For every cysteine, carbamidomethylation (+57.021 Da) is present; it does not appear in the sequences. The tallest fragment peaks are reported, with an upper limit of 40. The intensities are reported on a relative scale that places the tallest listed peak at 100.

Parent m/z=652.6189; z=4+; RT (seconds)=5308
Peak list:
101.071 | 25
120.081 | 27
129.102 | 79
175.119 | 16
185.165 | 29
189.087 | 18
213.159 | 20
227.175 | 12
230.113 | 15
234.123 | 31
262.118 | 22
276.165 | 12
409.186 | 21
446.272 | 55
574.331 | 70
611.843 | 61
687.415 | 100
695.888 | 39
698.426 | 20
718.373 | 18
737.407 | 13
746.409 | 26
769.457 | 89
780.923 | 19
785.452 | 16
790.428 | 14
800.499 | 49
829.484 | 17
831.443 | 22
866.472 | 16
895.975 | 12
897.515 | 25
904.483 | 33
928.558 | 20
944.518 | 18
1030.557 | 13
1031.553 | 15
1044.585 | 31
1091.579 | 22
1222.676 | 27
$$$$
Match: DLKPVEVRDAVPATSTQILQGITR, 0.90
Mods: none; Formula: C113H195N33O37; Calculated monoisotopic mass: 2606.4392 Da; Share of listed intensity explained: 54%; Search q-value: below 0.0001; Source protein: DNA-directed RNA polymerase subunit beta' (rpoC, A0A139L2T7); Residues: 1321-1344; Organism: Bacteroides intestinalis; Precursor neutral mass: 2606.446 Da; Residues whose order the peaks leave open: D1-V11, P12-A13, S15-T16, G21-I22
Peak annotations: 101.07 (imm Q) | 175.12 (y(1)) | 189.09 (internal TS) | 227.18 (internal IL) | 230.11 (internal TQ) | 276.17 (y(2)) | 446.27 (y(4)) | 574.33 (y(5)) | 611.84 (b(11)++) | 687.42 (y(6)) | 695.89 (b(13)++) | 737.41 (b(14)-H2O++) | 746.41 (b(14)++) | 780.92 (b(15)-H2O++) | 800.50 (y(7)) | 831.44 (b(16)-H2O++) | 895.98 (b(17)-NH3++) | 904.48 (b(17)++) | 928.56 (y(8)) | 1222.68 (b(11))

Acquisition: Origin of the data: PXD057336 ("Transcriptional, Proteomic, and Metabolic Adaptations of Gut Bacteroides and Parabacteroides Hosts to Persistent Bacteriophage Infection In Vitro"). Cleavage enzyme: trypsin. Spectra were acquired by HCD fragmentation; the instrument was Orbitrap Exploris 480.